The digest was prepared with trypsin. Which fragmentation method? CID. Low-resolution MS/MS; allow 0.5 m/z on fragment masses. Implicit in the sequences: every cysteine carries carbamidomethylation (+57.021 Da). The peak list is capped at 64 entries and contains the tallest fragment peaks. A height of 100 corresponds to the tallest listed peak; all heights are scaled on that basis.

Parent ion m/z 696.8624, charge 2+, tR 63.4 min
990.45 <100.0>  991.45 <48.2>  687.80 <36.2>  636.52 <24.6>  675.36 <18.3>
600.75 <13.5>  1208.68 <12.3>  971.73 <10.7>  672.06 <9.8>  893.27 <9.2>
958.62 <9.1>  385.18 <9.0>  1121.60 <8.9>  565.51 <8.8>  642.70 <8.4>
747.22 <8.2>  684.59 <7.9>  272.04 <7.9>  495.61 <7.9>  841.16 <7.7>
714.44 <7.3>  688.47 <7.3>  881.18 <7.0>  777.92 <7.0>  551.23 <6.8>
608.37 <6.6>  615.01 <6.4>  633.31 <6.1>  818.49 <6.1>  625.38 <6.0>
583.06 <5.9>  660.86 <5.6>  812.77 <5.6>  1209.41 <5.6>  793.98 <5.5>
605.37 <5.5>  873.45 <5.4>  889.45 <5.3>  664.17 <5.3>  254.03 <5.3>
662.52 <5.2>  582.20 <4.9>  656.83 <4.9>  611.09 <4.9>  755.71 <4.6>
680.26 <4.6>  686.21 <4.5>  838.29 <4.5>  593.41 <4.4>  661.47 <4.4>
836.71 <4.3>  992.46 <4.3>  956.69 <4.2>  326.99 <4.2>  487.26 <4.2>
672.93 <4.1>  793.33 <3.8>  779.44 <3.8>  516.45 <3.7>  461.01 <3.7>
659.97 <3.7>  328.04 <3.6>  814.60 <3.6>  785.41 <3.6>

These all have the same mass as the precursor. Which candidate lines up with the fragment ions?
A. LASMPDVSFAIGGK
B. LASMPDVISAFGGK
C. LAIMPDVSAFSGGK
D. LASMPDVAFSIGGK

Option D, LASMPDVAFSIGGK. Matches among the b and y ions: 8 for A, 8 for B, 3 for C and 11 for D.

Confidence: firm, 99%
Ions assigned:
990.45  y10
991.45  y10+i
687.80  parent-H2O^2
1208.68  y12
893.27  y9
385.18  b4-H2O
1121.60  y11
272.04  b3
714.44  b7
608.37  y6
254.03  b3-H2O
661.47  y7-H2O
785.41  b8